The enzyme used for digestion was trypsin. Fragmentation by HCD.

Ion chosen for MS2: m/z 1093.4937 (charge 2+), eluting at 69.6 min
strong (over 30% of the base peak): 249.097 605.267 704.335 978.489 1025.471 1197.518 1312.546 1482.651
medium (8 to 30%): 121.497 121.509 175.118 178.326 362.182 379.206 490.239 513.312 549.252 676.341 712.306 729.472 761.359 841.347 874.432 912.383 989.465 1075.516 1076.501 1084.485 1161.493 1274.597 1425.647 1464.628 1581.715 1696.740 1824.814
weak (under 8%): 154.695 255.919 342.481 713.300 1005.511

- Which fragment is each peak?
  175.118	y1 +R
712.306	y5
841.347	y6 +E
912.383	y7 +A
1025.471	y8 +I
1197.518	y10 +GD
1312.546	y11 +D
1482.651	y13 +GL
1581.715	y14 +V
1696.740	y15 +D
1824.814	y16 +Q
249.097	b2 +[Gln->pyro-Glu]-QH
362.182	b3 +L
490.239	b4 +Q
605.267	b5 +D
704.335	b6 +V
761.359	b7 +G
874.432	b8 +L
989.465	b9 +D
1274.597	b12 +GDI
1464.628	y13-H2O
676.341	a6
1084.485	prec-H2O++
379.206	int. HLQ

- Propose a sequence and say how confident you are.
  [Gln->pyro-Glu]-QHLQDVGLDGDIAEYNEMR
Match probability: 99%

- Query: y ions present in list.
  y1, y5, y6, y7, y8, y10, y11, y13, y14, y15 and y16.

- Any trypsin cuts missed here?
  No site was missed.